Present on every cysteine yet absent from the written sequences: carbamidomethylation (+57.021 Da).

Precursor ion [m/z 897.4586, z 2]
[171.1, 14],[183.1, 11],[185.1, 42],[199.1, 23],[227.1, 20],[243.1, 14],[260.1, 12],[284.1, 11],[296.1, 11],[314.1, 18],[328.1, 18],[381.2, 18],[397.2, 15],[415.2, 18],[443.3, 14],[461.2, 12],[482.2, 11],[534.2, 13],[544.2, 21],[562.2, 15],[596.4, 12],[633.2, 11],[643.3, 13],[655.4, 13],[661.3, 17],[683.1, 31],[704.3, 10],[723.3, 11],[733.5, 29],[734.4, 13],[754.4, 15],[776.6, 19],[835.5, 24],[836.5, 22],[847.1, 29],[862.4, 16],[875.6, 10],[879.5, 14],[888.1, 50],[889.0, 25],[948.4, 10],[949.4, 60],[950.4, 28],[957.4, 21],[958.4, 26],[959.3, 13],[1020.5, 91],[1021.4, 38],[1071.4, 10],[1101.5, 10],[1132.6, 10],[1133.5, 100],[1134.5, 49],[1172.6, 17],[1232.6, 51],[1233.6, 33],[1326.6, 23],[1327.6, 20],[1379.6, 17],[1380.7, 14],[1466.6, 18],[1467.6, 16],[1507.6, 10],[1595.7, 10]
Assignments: y1 +R(+10) = 185.1; y2 +V = 284.1; y3 +P = 381.2; y4 +T = 482.2; y5 +N = 596.4; y6 +H = 733.5; y7 +E = 862.4; y8 +S = 949.4; y9 +A = 1020.5; y10 +L = 1133.5; y11 +V = 1232.6; y12 +F = 1379.6; y13 +S = 1466.6; y14 +E = 1595.7; y15^2 +P = 847.1; b2 +TP = 199.1; b3 +E = 328.1; b4 +S = 415.2; b5 +F = 562.2; b6 +V = 661.3; b4-H2O = 397.2; b5-H2O = 544.2; b6-H2O = 643.3; a2 = 171.1; a5 = 534.2; parent-H2O^2 = 888.1; y6 iso1 = 734.4; y8 iso1 = 950.4; y9 iso1 = 1021.4; y10 iso1 = 1134.5; y11 iso1 = 1233.6; y12 iso1 = 1380.7; y13 iso1 = 1467.6
Proposed sequence: TPESFVLASEHNTPVR(+10), probability 0.99
Calculated monoisotopic mass: 1792.8983 Da
Precursor mass error: +2.4 ppm
Protein match: Tyrosine-protein phosphatase non-receptor type 12 (PTPN12, Q05209)
Precursor neutral mass: 1792.903 Da
Order not fixed by the main ion series: none

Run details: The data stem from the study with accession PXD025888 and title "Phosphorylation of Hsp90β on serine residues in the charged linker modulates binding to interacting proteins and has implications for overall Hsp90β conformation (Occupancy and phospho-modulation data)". The sample was prepared from Homo sapiens. The peptides were measured on Orbitrap Fusion. Fragments were measured at unit resolution, so match them within 0.5 m/z.